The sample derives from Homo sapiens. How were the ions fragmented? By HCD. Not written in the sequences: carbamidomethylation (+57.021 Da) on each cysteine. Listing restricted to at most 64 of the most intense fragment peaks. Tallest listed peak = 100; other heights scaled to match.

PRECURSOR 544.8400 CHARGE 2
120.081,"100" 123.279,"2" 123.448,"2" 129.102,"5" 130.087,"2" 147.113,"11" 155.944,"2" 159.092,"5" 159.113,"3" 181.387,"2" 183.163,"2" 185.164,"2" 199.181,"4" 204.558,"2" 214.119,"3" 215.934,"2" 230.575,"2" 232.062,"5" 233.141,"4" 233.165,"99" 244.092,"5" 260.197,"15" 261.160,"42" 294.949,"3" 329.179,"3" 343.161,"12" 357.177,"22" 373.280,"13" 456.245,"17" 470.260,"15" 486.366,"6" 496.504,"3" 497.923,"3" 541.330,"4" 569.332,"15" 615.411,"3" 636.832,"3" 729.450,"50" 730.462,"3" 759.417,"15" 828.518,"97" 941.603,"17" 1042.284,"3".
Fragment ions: [(120.081, "imm. F"), (129.102, "y1-H2O"), (130.087, "y1-NH3"), (147.113, "y1"), (214.119, "internal VN"), (233.165, "a2"), (244.092, "internal NE"), (260.197, "y2"), (261.160, "b2"), (343.161, "internal VNE"), (357.177, "internal NEL"), (373.280, "y3"), (456.245, "internal LVNE"), (470.260, "internal NELI"), (486.366, "y4"), (615.411, "y5"), (729.450, "y6"), (828.518, "y7"), (941.603, "y8")]
Peptide call: FLVNELILK
Certainty: very strong, 99%
Alternatives: none
Modified residues: none | Calculated monoisotopic mass: 1087.6641 Da | Precursor error: +1.2 ppm | Share of listed intensity explained: 85% | Protein match: E3 ubiquitin-protein ligase COP1 (COP1, Q8NHY2) | Location: 187-195 | Neutral mass: 1087.665 Da | Order not fixed by the main ion series: none